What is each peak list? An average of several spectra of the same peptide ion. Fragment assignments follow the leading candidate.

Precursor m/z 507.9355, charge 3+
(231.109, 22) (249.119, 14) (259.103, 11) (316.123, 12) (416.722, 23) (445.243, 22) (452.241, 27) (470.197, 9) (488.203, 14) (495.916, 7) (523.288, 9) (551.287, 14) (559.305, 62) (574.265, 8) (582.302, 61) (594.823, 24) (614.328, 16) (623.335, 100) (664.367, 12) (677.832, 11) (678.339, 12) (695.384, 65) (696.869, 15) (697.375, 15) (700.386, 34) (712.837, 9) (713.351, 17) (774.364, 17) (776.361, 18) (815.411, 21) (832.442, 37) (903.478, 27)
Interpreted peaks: y4 445.243, y5 582.302, y6 695.384, y7 832.442, y7^2 416.722, y8 903.478, y8^2 452.241, y10^2 559.305, y11^2 594.823, y12^2 623.335, y13^2 696.869, y7-17 815.411, y12-18^2 614.328, b2-18 259.103, b3-18 316.123, b5-18 488.203, a2 249.119, y13^2 iso1 697.375
Likeliest peptide: EFGATLAHLHAQAR
Probability correct: 0.99
Theoretical neutral mass: 1520.7848 Da | Bonds covered: 9 of 13 | Order not fixed by the main ion series: T5-L6, A11-R14

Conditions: The sample was taken from Zea mays. Fragmentation mode: CID.